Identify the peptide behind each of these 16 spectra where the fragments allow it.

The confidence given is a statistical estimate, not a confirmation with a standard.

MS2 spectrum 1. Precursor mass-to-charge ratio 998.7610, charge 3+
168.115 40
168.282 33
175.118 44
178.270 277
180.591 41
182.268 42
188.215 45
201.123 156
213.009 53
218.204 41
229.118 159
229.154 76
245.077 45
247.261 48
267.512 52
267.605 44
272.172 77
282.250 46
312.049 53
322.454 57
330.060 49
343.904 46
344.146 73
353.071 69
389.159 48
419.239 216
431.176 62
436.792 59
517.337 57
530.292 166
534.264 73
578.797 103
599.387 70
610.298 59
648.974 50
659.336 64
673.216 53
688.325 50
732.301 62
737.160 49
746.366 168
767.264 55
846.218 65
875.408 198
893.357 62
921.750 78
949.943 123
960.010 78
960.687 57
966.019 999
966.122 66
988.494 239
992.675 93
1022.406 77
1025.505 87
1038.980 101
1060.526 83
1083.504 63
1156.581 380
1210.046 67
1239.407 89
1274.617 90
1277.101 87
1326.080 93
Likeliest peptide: no confident match

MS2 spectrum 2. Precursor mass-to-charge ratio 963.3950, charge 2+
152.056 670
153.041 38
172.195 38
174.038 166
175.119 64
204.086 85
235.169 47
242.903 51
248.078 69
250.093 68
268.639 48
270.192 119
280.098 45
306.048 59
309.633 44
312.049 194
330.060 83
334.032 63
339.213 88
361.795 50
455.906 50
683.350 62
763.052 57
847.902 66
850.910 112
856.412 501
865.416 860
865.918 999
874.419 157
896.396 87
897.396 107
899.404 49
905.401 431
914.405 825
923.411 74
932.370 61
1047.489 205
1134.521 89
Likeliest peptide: no reliable match

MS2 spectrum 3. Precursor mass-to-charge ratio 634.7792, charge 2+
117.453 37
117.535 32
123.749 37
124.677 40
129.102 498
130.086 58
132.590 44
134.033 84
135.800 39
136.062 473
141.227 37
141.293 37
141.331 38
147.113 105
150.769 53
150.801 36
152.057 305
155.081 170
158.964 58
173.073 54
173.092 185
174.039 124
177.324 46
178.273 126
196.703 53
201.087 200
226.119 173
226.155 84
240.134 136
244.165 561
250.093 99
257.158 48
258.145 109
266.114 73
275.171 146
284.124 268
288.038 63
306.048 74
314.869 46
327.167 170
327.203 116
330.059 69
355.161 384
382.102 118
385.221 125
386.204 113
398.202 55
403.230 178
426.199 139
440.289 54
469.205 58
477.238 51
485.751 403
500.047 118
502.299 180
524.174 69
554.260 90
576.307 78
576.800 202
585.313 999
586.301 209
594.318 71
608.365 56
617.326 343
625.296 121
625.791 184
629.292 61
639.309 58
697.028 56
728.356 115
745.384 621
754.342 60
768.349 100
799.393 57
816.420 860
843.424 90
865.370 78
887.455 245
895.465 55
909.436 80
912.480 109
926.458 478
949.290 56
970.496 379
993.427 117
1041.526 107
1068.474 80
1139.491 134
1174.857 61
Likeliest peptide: AET(ph)AAQDVQQK
Conf.: 0.99
Alternatives: n/a
Chemical formula: C48H82N15O23P
Peak assignments: 816.420 y7, 745.384 y6, 129.102 y1-18, 485.751 y9-98(2+), 355.161 b4-98, 970.496 y9-98, 617.326 y5, 284.124 b3-98, 887.455 y8, 201.087 b2, 173.092 a2, 502.299 y4, 403.230 y3, 275.171 y2, 426.199 b5-98, 385.221 y3-18, 382.102 b3, 728.356 y6-17, 386.204 y3-17, 258.145 y2-17, 147.113 y1, 768.349 b8-98, 554.260 b6-98, 1068.474 y9, 524.174 b5, 130.086 y1-17, 799.393 y7-17, 257.158 y2-18

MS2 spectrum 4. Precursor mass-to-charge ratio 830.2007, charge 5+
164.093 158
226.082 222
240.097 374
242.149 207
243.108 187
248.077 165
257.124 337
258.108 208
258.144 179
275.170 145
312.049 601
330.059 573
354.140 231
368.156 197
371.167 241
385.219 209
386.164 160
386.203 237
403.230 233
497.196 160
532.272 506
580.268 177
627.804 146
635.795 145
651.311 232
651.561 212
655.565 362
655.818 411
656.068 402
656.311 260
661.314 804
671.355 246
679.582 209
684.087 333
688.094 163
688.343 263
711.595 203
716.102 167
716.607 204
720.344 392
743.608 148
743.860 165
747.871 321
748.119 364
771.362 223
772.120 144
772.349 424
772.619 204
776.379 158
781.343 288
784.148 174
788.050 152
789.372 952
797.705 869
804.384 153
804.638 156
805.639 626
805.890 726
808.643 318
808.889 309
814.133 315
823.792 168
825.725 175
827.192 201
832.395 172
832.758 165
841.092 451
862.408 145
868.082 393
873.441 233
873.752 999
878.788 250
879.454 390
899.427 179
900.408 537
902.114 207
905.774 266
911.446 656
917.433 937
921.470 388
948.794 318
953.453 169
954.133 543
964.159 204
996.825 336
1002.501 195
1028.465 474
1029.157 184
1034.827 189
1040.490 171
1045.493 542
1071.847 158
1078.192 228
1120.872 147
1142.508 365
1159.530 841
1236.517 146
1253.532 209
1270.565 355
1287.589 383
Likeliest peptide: unidentified

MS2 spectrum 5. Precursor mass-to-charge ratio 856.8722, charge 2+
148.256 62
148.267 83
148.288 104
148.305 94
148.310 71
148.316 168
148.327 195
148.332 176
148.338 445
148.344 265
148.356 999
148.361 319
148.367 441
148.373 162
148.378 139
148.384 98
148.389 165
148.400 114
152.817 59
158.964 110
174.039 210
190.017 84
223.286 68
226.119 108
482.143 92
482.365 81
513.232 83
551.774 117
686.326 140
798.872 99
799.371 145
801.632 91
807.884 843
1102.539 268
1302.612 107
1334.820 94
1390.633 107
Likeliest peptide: unidentified

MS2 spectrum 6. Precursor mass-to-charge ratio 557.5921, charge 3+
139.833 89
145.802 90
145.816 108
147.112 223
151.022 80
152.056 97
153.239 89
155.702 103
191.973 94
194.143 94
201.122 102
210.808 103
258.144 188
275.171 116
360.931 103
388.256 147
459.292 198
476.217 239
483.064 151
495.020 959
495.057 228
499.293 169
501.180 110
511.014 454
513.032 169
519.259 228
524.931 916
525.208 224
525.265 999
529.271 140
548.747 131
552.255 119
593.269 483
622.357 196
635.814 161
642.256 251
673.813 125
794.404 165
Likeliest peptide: RKYFDS(ph)GDYALQK
Conf.: 0.95
Alternatives: n/a
Chemical formula: C72H108N19O25P
Peak assignments: 525.265 parent-98(3+) 13C, 524.931 parent-98(3+), 593.269 b10-98(2+), 642.256 b10(2+), 476.217 b8-98(2+), 525.208 b8(2+), 147.112 y1, 459.292 y4, 622.357 y5, 258.144 y2-17, 794.404 y7, 388.256 y3, 275.171 y2

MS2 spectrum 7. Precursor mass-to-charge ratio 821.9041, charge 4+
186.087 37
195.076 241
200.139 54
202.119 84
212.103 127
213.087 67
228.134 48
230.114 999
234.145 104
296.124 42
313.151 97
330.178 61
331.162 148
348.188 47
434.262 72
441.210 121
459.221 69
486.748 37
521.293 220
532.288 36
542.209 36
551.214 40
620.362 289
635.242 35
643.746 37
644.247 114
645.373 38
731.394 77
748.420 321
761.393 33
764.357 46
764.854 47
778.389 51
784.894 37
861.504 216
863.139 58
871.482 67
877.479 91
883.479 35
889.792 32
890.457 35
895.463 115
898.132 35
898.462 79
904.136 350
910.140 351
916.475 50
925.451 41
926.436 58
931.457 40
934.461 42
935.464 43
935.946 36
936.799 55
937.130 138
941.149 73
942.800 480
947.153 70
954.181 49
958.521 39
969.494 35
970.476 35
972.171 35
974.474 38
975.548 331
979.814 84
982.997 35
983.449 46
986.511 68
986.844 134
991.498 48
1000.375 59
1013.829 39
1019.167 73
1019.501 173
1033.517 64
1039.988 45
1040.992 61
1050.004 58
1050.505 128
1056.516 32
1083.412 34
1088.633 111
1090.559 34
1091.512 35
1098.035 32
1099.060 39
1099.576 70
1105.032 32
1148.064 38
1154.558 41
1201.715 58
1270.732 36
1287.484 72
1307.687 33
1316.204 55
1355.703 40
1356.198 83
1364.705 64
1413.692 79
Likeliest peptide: TQTQPPSHLLS(ph)TSRSNTS(ph)LLNLQVSSLSK
Conf.: 0.15
Alternatives: TQTQPPSHLLSTSRS(ph)NTS(ph)LLNLQVSSLSK [0.10]; TQTQPPSHLLS(ph)TSRS(ph)NTSLLNLQVSSLSK [0.10]; TQTQPPSHLLSTS(ph)RSNTS(ph)LLNLQVSSLSK [0.10]
Peak assignments, taking the likeliest candidate: 230.114 b2, 942.800 y25(3+), 975.548 y9, 748.420 y7, 620.362 y6, 521.293 y5, 861.504 y8, 1019.501 y27(3+) 13C, 331.162 b3, 1050.505 b19-98(2+) 13C, 212.103 b2-18, 441.210 b4-18, 1088.633 y10, 234.145 y2, 313.151 b3-18, 202.119 a2, 1413.692 y25(2+), 731.394 y7-17, 1019.167 y27(3+), 434.262 y4, 1099.576 y20-98(2+) 13C, 459.221 b4, 213.087 b2-17, 1364.705 y25-98(2+), 1050.004 b19-98(2+), 1201.715 y11, 200.139 int. LN-28, 228.134 int. LN, 958.521 y9-17, 1099.060 y20-98(2+), 645.373 int. PPSHLL, 1148.064 y20(2+), 486.748 b9-18(2+), 532.288 int. PPSHL, 1270.732 y12-98, 1091.512 y19(2+)

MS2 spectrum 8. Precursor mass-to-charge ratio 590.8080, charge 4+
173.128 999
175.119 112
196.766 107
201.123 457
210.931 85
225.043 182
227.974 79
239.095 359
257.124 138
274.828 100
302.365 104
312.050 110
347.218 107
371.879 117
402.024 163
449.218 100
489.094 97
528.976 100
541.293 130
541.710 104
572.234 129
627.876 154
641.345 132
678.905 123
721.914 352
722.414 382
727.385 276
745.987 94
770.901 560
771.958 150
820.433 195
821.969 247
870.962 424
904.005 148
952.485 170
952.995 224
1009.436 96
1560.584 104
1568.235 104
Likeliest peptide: unassigned

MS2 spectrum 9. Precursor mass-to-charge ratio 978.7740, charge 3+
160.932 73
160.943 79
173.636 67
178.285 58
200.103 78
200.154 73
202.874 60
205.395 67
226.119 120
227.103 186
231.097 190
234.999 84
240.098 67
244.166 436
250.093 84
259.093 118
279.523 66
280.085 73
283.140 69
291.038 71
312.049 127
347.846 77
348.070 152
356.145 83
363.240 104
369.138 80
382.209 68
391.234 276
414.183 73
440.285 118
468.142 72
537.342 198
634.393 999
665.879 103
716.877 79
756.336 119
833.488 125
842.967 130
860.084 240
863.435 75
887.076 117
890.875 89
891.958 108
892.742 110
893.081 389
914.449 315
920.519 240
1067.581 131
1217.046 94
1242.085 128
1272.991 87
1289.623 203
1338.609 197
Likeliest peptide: none found

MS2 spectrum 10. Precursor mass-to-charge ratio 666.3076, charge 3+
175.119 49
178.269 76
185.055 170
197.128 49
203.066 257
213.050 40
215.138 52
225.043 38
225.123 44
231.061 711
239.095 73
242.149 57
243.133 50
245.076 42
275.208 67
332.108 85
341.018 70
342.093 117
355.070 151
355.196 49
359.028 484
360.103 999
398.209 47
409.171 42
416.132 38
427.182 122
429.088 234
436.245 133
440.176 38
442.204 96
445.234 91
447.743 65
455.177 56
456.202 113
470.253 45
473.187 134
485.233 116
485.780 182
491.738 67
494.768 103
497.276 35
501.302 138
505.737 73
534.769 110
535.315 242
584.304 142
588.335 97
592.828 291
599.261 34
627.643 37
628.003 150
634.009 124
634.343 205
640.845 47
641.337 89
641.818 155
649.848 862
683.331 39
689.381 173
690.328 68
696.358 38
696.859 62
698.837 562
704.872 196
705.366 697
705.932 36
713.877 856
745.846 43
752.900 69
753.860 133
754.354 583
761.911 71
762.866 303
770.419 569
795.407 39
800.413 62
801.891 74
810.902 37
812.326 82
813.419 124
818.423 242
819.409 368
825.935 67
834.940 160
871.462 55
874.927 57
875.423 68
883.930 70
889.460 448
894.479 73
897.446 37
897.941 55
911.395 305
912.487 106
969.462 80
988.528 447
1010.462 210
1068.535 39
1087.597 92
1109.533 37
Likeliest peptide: DDELQNDVVGSAAGKRS(ph)R
Conf.: 0.70
Alternatives: DDELQNDVVGS(ph)AAGKRSR [0.25]
Peak assignments, taking the likeliest candidate: 360.103 b3, 649.848 y13-98(2+), 713.877 y14-98(2+), 231.061 b2, 770.419 y15-98(2+), 698.837 y13(2+), 819.409 y15(2+), 762.866 y14(2+), 592.828 y12-98(2+), 203.066 a2, 535.315 y11-98(2+), 485.780 y10-98(2+), 834.940 y16-98(2+), 641.818 y12(2+), 584.304 y11(2+), 473.187 b4, 436.245 y9-98(2+), 753.860 y14-18(2+), 342.093 b3-18, 485.233 y9(2+), 534.769 y10(2+), 332.108 a3, 969.462 y9, 883.930 y16(2+), 690.328 y13-17(2+), 875.423 y16-17(2+), 242.149 int. LQ, 874.927 y16-18(2+), 455.177 b4-18, 215.138 int. EL-28, 243.133 int. EL, 175.119 y1, 225.123 int. EL-18, 245.076 int. DE, 213.050 b2-18, 1068.535 y10, 683.331 y5, 810.902 y15-17(2+)

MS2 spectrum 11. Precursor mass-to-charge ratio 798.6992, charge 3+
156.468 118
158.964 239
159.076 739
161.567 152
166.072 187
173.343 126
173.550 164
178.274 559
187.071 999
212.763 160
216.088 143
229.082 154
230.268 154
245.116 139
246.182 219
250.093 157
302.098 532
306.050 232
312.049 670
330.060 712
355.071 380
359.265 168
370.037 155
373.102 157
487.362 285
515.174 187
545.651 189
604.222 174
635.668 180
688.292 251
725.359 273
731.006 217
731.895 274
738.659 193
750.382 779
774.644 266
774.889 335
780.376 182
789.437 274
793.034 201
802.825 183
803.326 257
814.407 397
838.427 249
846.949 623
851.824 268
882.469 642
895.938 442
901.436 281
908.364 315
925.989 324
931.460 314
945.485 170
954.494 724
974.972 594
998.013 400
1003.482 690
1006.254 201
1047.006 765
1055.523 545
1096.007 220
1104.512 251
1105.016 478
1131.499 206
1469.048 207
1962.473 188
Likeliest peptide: GEDSGSADVQSVQDHES(ph)VKIVK
Conf.: 0.75
Alternatives: GEDSGSADVQS(ph)VQDHESVKIVK [0.25]
Peak assignments, taking the likeliest candidate: 187.071 b2, 1047.006 y19(2+), 159.076 a2, 954.494 y18-98(2+), 1003.482 y18(2+), 882.469 y7, 846.949 y15-98(2+), 974.972 y17(2+), 1055.523 y20-98(2+), 302.098 b3, 1105.016 y20(2+) 13C, 895.938 y15(2+), 998.013 y19-98(2+), 925.989 y17-98(2+), 931.460 y16(2+), 487.362 y4, 789.437 y14-98(2+), 1104.512 y20(2+), 838.427 y14(2+), 1096.007 y20-17(2+), 246.182 y2, 515.174 b6-18, 780.376 y13-17(2+), 604.222 b7, 359.265 y3

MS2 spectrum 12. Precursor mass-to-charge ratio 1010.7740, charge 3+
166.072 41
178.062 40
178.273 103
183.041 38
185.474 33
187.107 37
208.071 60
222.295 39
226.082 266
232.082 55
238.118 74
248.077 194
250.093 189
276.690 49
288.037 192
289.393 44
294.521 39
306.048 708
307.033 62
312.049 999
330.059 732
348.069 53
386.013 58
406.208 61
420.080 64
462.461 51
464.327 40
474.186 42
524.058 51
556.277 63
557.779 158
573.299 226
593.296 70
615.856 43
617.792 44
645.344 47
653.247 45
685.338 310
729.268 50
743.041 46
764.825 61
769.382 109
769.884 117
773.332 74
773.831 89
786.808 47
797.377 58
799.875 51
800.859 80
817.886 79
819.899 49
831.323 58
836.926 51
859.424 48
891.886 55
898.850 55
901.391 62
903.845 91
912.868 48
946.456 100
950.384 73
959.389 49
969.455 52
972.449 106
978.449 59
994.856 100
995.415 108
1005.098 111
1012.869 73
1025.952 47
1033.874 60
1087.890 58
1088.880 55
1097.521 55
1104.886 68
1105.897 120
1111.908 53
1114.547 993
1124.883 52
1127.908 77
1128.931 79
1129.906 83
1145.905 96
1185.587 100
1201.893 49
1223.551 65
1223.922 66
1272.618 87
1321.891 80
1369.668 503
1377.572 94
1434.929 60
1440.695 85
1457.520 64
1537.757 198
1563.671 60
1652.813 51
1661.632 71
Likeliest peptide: unknown

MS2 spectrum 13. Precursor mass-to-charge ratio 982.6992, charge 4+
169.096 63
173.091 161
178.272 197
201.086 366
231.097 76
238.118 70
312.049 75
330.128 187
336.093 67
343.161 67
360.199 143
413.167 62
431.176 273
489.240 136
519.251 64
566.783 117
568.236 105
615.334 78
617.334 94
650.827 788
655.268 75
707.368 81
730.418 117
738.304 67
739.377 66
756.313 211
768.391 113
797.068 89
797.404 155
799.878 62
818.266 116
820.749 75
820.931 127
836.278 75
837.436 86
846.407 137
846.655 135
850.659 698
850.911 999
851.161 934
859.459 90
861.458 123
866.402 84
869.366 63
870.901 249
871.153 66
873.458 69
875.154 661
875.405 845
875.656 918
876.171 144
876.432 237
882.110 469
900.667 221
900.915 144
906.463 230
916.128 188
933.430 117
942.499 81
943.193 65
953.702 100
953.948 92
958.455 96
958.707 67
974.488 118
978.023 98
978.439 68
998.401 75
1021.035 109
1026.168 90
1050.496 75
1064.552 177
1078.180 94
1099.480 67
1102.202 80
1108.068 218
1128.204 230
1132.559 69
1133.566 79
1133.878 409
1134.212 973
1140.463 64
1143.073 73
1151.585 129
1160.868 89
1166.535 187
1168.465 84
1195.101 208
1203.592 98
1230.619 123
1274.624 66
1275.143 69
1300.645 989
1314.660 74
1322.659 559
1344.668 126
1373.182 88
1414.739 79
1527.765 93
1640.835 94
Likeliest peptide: AEETPAS(ph)SNESTPSASSSSSANKLNIPAGTDEIKEGQR
Conf.: 0.35
Alternatives: AEETPASS(ph)NESTPSASSSSSANKLNIPAGTDEIKEGQR [0.35]; AEETPASSNEST(ph)PSASSSSSANKLNIPAGTDEIKEGQR [0.15]; AEETPASSNES(ph)TPSASSSSSANKLNIPAGTDEIKEGQR [0.10]
Peak assignments, taking the likeliest candidate: 1300.645 y12, 650.827 y12(2+), 1322.659 y26(2+), 882.110 y26(3+), 201.086 b2, 431.176 b4, 1108.068 y21(2+), 1195.101 y23(2+), 330.128 b3, 1166.535 y34(3+), 1064.552 y20(2+), 173.091 a2, 797.404 y23(3+) 13C, 360.199 y3, 489.240 y4, 1151.585 y22(2+), 820.931 y15(2+), 1230.619 y24(2+), 974.488 y8, 730.418 y6, 566.783 y10(2+), 1021.035 y19(2+), 1203.592 y11, 617.334 y5, 1527.765 y14, 859.459 y7, 797.068 y23(3+), 1373.182 y27(2+), 707.368 y13(2+), 1133.566 y10 13C, 231.097 int. ET, 820.749 y24(3+), 998.401 b10-98, 1143.073 y22-17(2+), 1132.559 y10, 978.439 parent-17(4+), 336.093 int. PAS(ph), 343.161 int. PSAS, 869.366 b9-98, 169.096 int. PA, 413.167 b4-18

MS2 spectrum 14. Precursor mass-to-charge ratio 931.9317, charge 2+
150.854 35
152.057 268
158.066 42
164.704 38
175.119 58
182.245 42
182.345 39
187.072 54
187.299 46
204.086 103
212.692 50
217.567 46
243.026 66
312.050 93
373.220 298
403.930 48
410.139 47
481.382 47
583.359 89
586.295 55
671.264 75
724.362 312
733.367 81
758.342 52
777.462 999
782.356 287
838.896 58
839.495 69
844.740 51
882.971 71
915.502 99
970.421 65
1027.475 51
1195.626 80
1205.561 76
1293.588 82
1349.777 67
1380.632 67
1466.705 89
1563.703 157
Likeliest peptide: no peptide assigned

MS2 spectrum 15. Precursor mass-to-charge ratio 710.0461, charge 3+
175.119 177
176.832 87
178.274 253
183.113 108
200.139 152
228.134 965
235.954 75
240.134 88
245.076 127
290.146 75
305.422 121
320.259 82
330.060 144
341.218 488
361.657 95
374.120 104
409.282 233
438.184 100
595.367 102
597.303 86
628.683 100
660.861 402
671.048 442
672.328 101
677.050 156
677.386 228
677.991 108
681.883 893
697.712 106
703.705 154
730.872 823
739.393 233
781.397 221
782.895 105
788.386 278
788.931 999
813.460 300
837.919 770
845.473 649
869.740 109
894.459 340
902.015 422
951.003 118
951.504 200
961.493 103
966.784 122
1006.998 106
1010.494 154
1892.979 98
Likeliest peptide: unassigned

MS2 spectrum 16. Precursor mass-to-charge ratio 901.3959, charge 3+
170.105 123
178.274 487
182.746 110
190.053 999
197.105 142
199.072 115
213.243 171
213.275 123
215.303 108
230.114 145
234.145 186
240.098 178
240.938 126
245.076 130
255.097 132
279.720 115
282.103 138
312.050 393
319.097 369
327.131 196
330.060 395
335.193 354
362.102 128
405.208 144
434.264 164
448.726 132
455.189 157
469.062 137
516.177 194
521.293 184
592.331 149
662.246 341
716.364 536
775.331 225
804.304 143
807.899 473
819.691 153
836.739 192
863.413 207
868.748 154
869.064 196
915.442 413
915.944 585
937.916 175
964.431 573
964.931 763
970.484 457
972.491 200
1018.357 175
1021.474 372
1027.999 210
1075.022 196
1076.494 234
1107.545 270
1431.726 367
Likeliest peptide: (ac)-M(ox)ESQQLSQNS(ph)PNLHGSAYASVTSK
Conf.: 0.95
Alternatives: n/a
Chemical formula: C108H173N32O45PS
Peak assignments: 190.053 b1, 964.931 y18(2+) 13C, 915.944 y18-98(2+) 13C, 964.431 y18(2+), 716.364 y14(2+), 807.899 y16-98(2+), 970.484 y10, 915.442 y18-98(2+), 319.097 b2, 1431.726 y14, 335.193 y3, 662.246 b5, 1107.545 y11, 1076.494 y20-17(2+), 775.331 b6, 516.177 b4-18, 234.145 y2, 521.293 y5, 434.264 y4, 592.331 y6, 405.208 y8-17(2+), 255.097 b2-64, 448.726 y9-17(2+)

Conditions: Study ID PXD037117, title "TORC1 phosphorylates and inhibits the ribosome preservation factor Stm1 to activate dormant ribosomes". The study covers Saccharomyces cerevisiae and Homo sapiens. Acquired on Orbitrap Fusion Lumos.